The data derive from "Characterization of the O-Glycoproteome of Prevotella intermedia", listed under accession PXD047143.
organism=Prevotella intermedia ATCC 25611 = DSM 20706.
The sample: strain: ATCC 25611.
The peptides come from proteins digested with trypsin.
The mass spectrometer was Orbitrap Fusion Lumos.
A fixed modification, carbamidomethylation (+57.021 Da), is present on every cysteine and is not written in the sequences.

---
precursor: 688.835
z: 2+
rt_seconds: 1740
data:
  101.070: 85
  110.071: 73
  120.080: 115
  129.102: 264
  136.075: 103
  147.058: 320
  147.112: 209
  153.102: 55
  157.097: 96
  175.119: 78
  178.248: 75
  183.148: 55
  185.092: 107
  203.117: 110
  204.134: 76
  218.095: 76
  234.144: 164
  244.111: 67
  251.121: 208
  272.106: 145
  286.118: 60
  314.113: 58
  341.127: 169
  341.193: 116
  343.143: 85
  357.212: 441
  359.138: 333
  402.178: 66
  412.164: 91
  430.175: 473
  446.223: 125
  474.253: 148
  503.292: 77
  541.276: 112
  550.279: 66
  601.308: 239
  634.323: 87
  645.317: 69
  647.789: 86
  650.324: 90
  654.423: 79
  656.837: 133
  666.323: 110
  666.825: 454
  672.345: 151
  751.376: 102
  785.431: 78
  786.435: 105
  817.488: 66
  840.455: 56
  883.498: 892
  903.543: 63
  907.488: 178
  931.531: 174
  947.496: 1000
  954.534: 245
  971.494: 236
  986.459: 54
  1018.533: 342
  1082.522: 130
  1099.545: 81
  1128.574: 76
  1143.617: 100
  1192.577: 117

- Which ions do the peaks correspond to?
  175.119 -> y1 +R | 503.292 -> y5 | 650.324 -> y6 +M[Oxidation] | 751.376 -> y7 +T | 947.496 -> y9 +PV | 474.253 -> y9^2+ | 1018.533 -> y10 +A | 359.138 -> b3 +NPM[Oxidation] | 430.175 -> b4 +A | 883.498 -> y9-CH4SO | 954.534 -> y10-CH4SO | 341.127 -> b3-H2O | 412.164 -> b4-H2O | 402.178 -> a4 | 656.837 -> p-CH4SO^2+

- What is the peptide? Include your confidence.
  NPM[Oxidation]APVTM[Oxidation]GLASR (very high)

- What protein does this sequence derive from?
  SusC/RagA family protein (CTM46_03460, A0A2D3LJ52), residues 870 to 882; it is shared, with other genes numbering 3.

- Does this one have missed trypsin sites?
  None.